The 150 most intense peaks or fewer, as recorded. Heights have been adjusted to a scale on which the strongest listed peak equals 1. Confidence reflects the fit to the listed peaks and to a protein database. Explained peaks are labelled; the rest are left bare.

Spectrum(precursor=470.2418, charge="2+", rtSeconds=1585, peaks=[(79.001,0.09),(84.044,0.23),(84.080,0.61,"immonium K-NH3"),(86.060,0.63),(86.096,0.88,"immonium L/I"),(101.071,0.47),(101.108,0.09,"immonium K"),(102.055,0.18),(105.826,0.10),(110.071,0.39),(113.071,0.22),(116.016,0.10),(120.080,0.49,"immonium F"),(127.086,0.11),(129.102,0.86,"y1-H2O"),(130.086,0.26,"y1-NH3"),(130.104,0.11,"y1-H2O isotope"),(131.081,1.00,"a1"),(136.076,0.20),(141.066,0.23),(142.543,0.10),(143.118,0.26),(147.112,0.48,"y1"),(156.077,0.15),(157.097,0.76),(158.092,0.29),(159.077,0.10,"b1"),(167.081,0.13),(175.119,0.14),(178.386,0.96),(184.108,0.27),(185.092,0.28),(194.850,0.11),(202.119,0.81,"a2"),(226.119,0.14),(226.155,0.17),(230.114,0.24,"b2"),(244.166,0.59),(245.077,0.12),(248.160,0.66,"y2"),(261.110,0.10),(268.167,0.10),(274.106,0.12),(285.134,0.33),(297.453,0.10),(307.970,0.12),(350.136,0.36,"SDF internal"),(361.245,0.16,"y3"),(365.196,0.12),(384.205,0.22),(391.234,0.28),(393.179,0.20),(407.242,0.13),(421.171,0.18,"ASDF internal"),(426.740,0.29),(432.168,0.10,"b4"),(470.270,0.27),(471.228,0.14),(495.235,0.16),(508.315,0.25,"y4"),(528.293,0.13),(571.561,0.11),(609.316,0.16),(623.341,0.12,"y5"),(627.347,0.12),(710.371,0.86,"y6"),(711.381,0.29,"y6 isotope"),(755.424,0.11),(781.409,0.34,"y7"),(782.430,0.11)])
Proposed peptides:
1. (cam)-TASDFITK 85%
Mods: carbamidomethylation on the N-terminus; Molecular formula: C41H66N10O15; Calculated monoisotopic mass: 938.4709 Da; Intensity explained: 46%; Cleavages seen: 7 of 7; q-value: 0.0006; Protein: Gelsolin (GSN, P06396); Protein positions: 361-368; Species: Homo sapiens; Measured neutral mass: 938.469 Da; Stretches of unproven order: none

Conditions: Source organism: Homo sapiens. Sample conditions: material: facial skin (microdermabrasion sample). Protein cleavage by trypsin. Fragment spectra were generated by HCD and measured on Orbitrap Fusion Lumos.